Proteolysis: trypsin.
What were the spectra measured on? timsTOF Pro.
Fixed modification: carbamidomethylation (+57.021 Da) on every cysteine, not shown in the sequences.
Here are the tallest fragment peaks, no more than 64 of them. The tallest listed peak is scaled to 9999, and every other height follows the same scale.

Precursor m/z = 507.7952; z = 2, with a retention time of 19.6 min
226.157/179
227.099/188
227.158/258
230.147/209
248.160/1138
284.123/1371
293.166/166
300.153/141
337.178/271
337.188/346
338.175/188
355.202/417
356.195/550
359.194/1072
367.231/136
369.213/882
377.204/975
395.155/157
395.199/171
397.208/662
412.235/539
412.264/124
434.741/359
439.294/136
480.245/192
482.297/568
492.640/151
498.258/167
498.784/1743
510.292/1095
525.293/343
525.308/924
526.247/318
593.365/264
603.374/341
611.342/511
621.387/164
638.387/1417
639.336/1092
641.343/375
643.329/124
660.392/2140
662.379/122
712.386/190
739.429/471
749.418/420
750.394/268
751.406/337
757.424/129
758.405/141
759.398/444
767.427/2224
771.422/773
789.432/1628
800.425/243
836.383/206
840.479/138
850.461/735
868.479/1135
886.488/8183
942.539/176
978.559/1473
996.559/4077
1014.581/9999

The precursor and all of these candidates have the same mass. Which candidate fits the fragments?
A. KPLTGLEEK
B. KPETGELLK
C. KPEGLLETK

The answer is C.

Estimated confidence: 0.99
Assigned peaks:
1014.581  precursor
886.488  y8
767.427  b7
660.392  y6
498.784  precursor-H2O(2+)
789.432  y7
638.387  b6
284.123  int(PEG)
248.160  y2
868.479  b8
510.292  int(PEGLL)
639.336  int(PEGLLE)
359.194  y3-H2O
377.204  y3
525.308  b5
771.422  y7-H2O
850.461  b8-H2O
397.208  int(PEGL)
739.429  a7
749.418  b7-H2O
355.202  b3
434.741  b8(2+)
337.188  b3-H2O
603.374  y5
750.394  b7-NH3
230.147  y2-H2O
338.175  b3-NH3
226.157  b2
395.199  b4-NH3
840.479  a8